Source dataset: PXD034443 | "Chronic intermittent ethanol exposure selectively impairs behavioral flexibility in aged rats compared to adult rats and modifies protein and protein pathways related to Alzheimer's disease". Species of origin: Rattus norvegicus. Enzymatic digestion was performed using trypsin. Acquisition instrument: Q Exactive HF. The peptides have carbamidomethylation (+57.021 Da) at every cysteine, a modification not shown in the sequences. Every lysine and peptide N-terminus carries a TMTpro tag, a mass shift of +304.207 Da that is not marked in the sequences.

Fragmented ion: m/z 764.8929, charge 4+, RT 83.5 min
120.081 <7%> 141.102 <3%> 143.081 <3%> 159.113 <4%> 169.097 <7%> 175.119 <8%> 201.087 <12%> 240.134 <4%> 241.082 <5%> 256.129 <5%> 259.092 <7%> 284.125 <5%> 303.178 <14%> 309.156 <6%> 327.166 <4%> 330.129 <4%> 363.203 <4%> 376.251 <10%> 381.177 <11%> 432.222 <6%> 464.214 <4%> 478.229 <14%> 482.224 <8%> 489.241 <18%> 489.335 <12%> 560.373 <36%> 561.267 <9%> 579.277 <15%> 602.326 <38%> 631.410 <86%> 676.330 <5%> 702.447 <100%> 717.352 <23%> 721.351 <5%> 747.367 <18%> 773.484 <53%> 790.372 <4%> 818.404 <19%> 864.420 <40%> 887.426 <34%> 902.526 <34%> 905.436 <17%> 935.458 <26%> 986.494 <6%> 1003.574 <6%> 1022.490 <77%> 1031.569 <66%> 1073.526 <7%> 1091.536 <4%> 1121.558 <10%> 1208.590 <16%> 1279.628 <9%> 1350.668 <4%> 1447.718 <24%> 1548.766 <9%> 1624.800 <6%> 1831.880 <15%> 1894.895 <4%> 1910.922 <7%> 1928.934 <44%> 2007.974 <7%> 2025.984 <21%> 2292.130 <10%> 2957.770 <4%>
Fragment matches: 702.447 b5, 631.410 b4, 1022.490 y9, 1031.569 b8, 773.484 b6, 1928.934 y19, 864.420 y7, 602.326 y5, 560.373 b3, 902.526 b7, 935.458 y8, 1447.718 y14, 717.352 y6, 2025.984 y20, 489.241 y4, 1208.590 y11, 1831.880 y18, 579.277 internal-PPPADT, 478.229 internal-PPPAD, 303.178 y2, 201.087 internal-AE, 489.335 b2, 381.177 internal-PPAD, 1121.558 y10, 376.251 b1, 1548.766 y15, 1279.628 y12, 175.119 y1, 482.224 internal-PPADT, 2007.974 y20-H2O, 259.092 internal-EE, 120.081 immonium F, 1910.922 y19-H2O, 169.097 internal-PA, 432.222 y3, 1003.574 a8, 241.082 internal-EE-H2O, 284.125 internal-PAD, 363.203 internal-PPPA, 1350.668 y13, 240.134 internal-PAA, 330.129 internal-AEE, 327.166 internal-PAAS, 141.102 internal-PA-CO, 143.081 internal-AA
Best hit: ALAAAAEEPPPADTPAASVSAFDLGEQR
P(correct): 0.99
Modifications: only the fixed ones
Theoretical neutral mass: 3055.5423 Da
Cleavages seen: 25 of 27
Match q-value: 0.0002
From protein: Centromere protein V (Cenpv, D4A9A3)
Residues: 63-90
Species: Rattus norvegicus